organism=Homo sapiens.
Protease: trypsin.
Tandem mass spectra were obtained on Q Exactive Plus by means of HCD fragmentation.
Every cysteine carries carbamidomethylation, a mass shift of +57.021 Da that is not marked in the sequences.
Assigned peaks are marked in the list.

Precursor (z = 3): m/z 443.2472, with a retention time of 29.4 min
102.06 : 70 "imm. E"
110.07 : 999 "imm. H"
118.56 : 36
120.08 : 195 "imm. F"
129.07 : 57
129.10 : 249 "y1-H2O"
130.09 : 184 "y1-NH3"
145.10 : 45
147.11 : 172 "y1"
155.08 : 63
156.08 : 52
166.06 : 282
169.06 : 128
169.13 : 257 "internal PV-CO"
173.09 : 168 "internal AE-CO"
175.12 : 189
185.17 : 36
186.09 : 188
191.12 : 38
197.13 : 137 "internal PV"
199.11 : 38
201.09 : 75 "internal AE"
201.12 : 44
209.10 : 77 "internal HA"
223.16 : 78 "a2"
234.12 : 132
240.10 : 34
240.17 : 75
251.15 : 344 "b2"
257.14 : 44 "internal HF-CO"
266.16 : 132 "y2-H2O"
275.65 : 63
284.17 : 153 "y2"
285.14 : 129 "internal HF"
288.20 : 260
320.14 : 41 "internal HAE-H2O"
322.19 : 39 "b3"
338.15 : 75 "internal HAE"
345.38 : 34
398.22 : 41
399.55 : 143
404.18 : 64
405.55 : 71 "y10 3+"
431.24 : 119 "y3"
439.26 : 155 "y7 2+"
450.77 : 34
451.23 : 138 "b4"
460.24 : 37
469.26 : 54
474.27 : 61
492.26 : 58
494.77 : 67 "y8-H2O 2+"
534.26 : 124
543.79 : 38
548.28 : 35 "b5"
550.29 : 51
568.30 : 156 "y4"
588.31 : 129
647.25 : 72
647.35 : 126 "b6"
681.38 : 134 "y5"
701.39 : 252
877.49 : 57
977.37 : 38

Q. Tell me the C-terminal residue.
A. K = lysine.

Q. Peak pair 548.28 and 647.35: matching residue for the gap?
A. A residue mass of 99.07, that of valine (V), matches the observed gap of 99.07.

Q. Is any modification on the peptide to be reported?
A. None to report.

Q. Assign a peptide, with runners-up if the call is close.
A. IHAEPVIHFHK (confidence 0.99)